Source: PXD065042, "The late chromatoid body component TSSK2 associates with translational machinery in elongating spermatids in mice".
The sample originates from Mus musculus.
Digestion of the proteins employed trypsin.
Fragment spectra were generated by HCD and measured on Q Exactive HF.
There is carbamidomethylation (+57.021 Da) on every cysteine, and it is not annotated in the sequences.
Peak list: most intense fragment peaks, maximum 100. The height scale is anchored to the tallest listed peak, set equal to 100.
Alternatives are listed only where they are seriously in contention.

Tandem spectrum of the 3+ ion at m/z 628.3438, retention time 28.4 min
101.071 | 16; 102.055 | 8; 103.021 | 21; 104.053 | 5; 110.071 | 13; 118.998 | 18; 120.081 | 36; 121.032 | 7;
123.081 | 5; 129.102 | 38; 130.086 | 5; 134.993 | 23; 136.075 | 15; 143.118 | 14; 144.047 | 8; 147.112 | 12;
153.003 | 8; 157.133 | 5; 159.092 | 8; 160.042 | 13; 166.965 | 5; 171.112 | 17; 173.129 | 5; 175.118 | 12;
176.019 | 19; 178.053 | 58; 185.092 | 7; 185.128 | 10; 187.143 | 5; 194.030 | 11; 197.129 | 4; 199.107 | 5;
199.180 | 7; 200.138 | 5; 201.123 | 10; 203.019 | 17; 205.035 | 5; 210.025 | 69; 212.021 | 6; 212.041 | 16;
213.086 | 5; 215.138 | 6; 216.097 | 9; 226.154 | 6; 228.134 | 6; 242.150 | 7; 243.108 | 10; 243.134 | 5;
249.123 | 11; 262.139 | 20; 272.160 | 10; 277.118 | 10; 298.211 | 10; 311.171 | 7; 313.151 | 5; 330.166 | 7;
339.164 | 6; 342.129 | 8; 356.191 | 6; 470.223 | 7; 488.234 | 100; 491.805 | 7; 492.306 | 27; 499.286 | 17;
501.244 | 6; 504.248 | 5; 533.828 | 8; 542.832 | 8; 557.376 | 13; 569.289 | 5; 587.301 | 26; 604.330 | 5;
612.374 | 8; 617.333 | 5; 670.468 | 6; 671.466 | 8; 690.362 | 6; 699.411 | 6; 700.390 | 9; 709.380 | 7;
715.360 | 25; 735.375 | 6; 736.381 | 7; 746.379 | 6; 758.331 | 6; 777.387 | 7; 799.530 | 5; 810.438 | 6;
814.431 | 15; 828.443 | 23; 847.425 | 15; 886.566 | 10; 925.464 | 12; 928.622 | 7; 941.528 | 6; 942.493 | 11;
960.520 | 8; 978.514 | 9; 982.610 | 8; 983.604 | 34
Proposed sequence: [+42.0106]-STVKEQLIQNLVPEDK
Estimated confidence: near certain, 99%
Modified residues: acetylation on the N-terminus
Elemental formula: C82H139N21O29
Calculated mass: 1882.0048 Da
Backbone bonds with an ion: 10 of 15
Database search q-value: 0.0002
From protein: L-lactate dehydrogenase C chain (Ldhc, P00342)
Protein's organism: Mus musculus
Measured neutral mass: 1882.010 Da
Fragment annotation: 147.112 is y1+, 262.139 is y2+, 488.234 is y4+, 700.390 is y6+, 814.431 is y7+, 942.493 is y8+, 330.166 is b3+, 587.301 is b5+, 715.360 is b6+, 828.443 is b7+, 941.528 is b8+, 129.102 is y1-H2O+, 130.086 is y1-NH3+, 470.223 is y4-H2O+, 925.464 is y8-NH3+, 213.086 is b2-H2O+, 569.289 is b5-H2O+, 810.438 is b7-H2O+, 102.055 is a1+, 342.129 is int. PED, 356.191 is int. IQN, 499.286 is int. KEQL, 101.071 is immonium Q